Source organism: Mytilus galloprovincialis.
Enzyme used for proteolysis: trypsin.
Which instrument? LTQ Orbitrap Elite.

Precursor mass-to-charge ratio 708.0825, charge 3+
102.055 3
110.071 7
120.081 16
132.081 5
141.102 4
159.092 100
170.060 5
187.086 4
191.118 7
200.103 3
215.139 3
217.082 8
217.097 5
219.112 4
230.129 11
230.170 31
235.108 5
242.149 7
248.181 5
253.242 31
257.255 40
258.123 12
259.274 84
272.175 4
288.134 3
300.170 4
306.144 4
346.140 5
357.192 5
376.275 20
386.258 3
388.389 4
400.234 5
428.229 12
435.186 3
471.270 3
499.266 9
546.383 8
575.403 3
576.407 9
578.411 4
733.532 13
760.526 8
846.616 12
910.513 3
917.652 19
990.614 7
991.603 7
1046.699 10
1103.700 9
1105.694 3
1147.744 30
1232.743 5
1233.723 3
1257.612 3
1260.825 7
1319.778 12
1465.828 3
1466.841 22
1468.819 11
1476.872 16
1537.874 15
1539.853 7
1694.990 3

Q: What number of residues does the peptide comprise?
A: It has 15 residues.

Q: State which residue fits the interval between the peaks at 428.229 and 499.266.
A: Difference 71.037, in line with alanine (A) (residue mass 71.037).

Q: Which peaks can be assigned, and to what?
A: y(1) +K[TMT6plex] = 376.275, y(2) +K[TMT6plex] = 733.532, y(3) +I = 846.616, y(4) +A = 917.652, y(5) +E = 1046.699, y(6) +T = 1147.744, y(7) +I = 1260.825, b(3) +AGL = 242.149, b(4) +W = 428.229, b(5) +A = 499.266, a(4) = 400.234, a(5) = 471.270, int AFS-H2O = 288.134, int AFS = 306.144, int GLW = 357.192, int AFSE = 435.186, imm(E) = 102.055, imm(F) = 120.081, imm(W) = 159.092, cleaved tag = 230.170

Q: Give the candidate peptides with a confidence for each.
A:
#1 AGLWAFSEITEAIK[TMT6plex]K[TMT6plex] (99%)

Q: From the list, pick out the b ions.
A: b3, b4 and b5.

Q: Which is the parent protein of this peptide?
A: EF-hand domain-containing protein (MGAL_10B077655, A0A8B6E1Q4), residues 101 to 115; the same sequence is also encoded elsewhere (other genes: 1).

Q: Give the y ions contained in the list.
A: y1, y2, y3, y4, y5, y6 and y7.